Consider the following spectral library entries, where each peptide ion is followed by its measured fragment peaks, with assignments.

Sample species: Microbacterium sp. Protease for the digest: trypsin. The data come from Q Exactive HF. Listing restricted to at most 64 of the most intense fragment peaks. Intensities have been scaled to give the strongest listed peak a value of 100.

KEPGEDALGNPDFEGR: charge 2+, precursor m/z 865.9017
```
• moz 129.102 intensity 100
• moz 193.429 intensity 8
• moz 232.140 intensity 28 id y2
• moz 240.134 intensity 34 id b2-H2O
• moz 258.145 intensity 16 id b2
• moz 284.123 intensity 11 id int. EPG
• moz 302.478 intensity 14
• moz 399.150 intensity 16 id int. PGED
• moz 508.251 intensity 26 id y4
• moz 583.268 intensity 9 id int. PGEDAL
• moz 720.331 intensity 39 id y6
• moz 891.391 intensity 71 id y8
• moz 1004.482 intensity 28 id y9
• moz 1075.523 intensity 13 id y10
• moz 1190.545 intensity 9 id y11
• moz 1376.603 intensity 14 id y13
• moz 1473.660 intensity 80 id y14
```
Est. probability: 0.99

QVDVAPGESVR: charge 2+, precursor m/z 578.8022
```
• moz 110.072 intensity 14
• moz 175.120 intensity 14 id y1
• moz 182.129 intensity 26
• moz 183.114 intensity 25
• moz 200.140 intensity 46 id a2
• moz 213.112 intensity 21
• moz 302.489 intensity 17
• moz 326.135 intensity 17 id b3-NH3
• moz 397.206 intensity 17
• moz 644.339 intensity 100 id y6
• moz 715.374 intensity 47 id y7
• moz 814.450 intensity 17 id y8
• moz 929.471 intensity 73 id y9
```
Est. probability: 0.99

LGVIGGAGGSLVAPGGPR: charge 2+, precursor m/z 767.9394
```
• moz 129.102 intensity 3 id int. GV-CO
• moz 143.117 intensity 1 id a2
• moz 157.097 intensity 2 id int. GV
• moz 171.113 intensity 11 id b2
• moz 185.165 intensity 6 id int. VI-CO
• moz 188.139 intensity 2
• moz 197.128 intensity 1
• moz 213.160 intensity 1 id int. VI
• moz 225.160 intensity 16
• moz 228.135 intensity 6 id int. IGG
• moz 242.187 intensity 3 id a3
• moz 243.108 intensity 2 id int. GGAG
• moz 270.181 intensity 55 id b3
• moz 271.175 intensity 4
• moz 272.172 intensity 1 id y2
• moz 282.181 intensity 2
• moz 285.156 intensity 2
• moz 296.198 intensity 2
• moz 299.171 intensity 3 id int. IGGA
• moz 299.208 intensity 5
• moz 327.203 intensity 9 id int. GVIG
• moz 328.199 intensity 2
• moz 338.244 intensity 2
• moz 341.218 intensity 2
• moz 342.178 intensity 2
• moz 353.219 intensity 3
• moz 355.270 intensity 9 id a4
• moz 356.189 intensity 1
• moz 356.233 intensity 1
• moz 383.267 intensity 3 id b4
• moz 384.224 intensity 4
• moz 386.213 intensity 2 id y4
• moz 395.263 intensity 2
• moz 410.241 intensity 2
• moz 412.293 intensity 4
• moz 423.234 intensity 1
• moz 427.264 intensity 4
• moz 455.263 intensity 8
• moz 466.240 intensity 4 id y5-NH3
• moz 466.303 intensity 1
• moz 482.236 intensity 2
• moz 483.267 intensity 31 id y5
• moz 494.270 intensity 2
• moz 500.248 intensity 1
• moz 523.326 intensity 2
• moz 537.276 intensity 1 id y6-NH3
• moz 540.349 intensity 2 id a7
• moz 554.304 intensity 27 id y6
• moz 568.343 intensity 2 id b7
• moz 581.305 intensity 2
• moz 595.324 intensity 2
• moz 652.344 intensity 1
• moz 653.373 intensity 18 id y7
• moz 751.408 intensity 2 id b10-H2O
• moz 853.490 intensity 11 id y9
• moz 910.509 intensity 17 id y10
• moz 967.532 intensity 54 id y11
• moz 1038.569 intensity 16 id y12
• moz 1095.592 intensity 34 id y13
• moz 1134.608 intensity 2 id y14-H2O
• moz 1152.612 intensity 100 id y14
• moz 1265.694 intensity 14 id y15
```
Est. probability: 0.99